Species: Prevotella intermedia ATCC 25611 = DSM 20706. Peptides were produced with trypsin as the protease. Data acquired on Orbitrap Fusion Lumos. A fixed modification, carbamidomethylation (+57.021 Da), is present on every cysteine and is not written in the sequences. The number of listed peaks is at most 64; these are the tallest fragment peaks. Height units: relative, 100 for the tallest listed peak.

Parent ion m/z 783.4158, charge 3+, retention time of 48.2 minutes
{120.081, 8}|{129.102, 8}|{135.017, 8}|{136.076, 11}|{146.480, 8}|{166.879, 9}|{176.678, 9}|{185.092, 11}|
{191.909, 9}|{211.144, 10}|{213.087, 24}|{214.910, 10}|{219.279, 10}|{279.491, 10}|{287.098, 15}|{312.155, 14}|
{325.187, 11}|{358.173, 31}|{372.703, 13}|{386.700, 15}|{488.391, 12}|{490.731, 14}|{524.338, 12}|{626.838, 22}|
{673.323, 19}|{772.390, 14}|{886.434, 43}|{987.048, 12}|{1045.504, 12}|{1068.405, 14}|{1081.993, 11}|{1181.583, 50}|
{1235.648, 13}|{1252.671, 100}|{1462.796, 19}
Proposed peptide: DPVTM[+15.9949]LVNPLPATFKINYNGK (85%); alternatively anything else (15%)
PTMs: oxidation on M5 | Theoretical neutral mass: 2347.2246 Da | Order taken from the database: D1-P2, T4-L6, P9-L10, P11-K21
Peaks accounted for:
- 1252.671: y11
- 886.434: b8
- 213.087: b2
- 626.838: y11²⁺
- 1462.796: y13
- 673.323: b6
- 312.155: b3
- 772.390: b7
- 1235.648: y11-NH3
- 325.187: int NPL
- 136.076: imm. Y
- 185.092: a2
- 211.144: int PL
- 129.102: y1-H2O
- 120.081: imm. F